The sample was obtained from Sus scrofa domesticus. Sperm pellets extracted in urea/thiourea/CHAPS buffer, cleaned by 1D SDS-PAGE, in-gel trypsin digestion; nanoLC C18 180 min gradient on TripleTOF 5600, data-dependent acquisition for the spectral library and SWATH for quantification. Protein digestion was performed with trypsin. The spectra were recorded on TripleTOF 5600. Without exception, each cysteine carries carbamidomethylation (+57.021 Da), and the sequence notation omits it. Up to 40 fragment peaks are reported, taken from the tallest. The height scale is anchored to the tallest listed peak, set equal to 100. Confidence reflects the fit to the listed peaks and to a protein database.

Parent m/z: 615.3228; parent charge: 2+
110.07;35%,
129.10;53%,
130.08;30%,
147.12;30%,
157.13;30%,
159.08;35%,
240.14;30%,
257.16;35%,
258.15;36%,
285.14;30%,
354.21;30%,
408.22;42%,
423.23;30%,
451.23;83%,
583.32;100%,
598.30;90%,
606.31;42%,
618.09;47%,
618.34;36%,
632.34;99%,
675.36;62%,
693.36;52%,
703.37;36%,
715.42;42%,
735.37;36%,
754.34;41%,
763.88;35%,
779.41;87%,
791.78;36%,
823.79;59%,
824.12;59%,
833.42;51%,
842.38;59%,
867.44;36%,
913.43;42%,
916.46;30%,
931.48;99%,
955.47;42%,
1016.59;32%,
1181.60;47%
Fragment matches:
  583.32 parent-CH4SO++
  632.34 y5+
  598.30 b5+
  779.41 y6+
  451.23 b4+
  842.38 b7+
  129.10 y1-H2O+
  606.31 parent-H2O++
  955.47 b8+
  258.15 y2-NH3+
  110.07 immonium H
  916.46 y7+
  147.12 y1+
Best hit: ALEHFPM(+15.99)LQK, probability 0.99
Modifications: oxidation on M7 | Molecular formula: C56H88N14O15S | Precursor mass error: +2.9 ppm | Share of listed intensity explained: 41% | Bond coverage: 6 of 9 | Residues the ladder does not order: A1-E3, P6-M7